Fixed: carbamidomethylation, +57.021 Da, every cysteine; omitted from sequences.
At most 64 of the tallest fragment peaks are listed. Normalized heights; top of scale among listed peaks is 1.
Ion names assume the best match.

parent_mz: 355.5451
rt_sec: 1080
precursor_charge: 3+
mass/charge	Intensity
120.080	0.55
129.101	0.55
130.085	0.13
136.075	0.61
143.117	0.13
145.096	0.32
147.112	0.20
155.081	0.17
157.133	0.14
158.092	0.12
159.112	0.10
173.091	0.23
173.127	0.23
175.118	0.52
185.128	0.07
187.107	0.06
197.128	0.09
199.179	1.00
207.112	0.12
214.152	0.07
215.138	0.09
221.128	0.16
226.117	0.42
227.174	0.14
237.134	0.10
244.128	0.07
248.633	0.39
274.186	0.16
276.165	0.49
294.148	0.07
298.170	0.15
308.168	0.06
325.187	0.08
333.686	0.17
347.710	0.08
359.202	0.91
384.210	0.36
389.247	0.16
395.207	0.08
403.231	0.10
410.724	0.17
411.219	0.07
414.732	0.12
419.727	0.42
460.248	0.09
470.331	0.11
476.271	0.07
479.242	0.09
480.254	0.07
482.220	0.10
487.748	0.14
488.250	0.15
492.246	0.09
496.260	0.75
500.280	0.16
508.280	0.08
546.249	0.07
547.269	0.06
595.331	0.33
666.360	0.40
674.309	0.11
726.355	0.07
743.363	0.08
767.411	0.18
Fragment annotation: 175.12 (y1); 359.20 (y3); 496.26 (y4); 248.63 (y4²⁺); 595.33 (y5); 298.17 (y5²⁺); 666.36 (y6); 333.69 (y6²⁺); 767.41 (y7); 384.21 (y7²⁺); 419.73 (y8²⁺); 476.27 (y9²⁺); 227.17 (b2); 158.09 (y1-NH3); 410.72 (y8-H2O²⁺); 411.22 (y8-NH3²⁺); 199.18 (a2); 145.10 (int. AT-CO); 155.08 (int. AT-H2O); 157.13 (int. IA-CO); 173.09 (int. AT); 185.13 (int. IA); 226.12 (int. ATA-H2O); 237.13 (int. VH); 244.13 (int. ATA); 308.17 (int. AVH)
Peptide call: LIATAVHPSR (99%)
Mods: none
Chemical formula: C47H81N15O13
Calculated monoisotopic mass: 1063.6138 Da
Precursor error: -0.3 ppm
Share of listed intensity explained: 57%
Backbone bonds with an ion: 8 of 9
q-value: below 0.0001
Source protein: Maestro heat-like repeat-containing protein family member 1 homolog (hpo-27, K8ERU3)
Protein positions: 849-858
Observed mass: 1063.613 Da
Residues the ladder does not order: P8-S9

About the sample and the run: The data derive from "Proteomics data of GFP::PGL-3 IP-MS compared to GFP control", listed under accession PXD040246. Source organism: Caenorhabditis elegans. Conditions of this sample: material: embryos; treatment: heat stress (26 °C); extract: GFP-Trap immunoprecipitation. Peptides were generated by digestion with trypsin. Instrument: Orbitrap Exploris 480, HCD.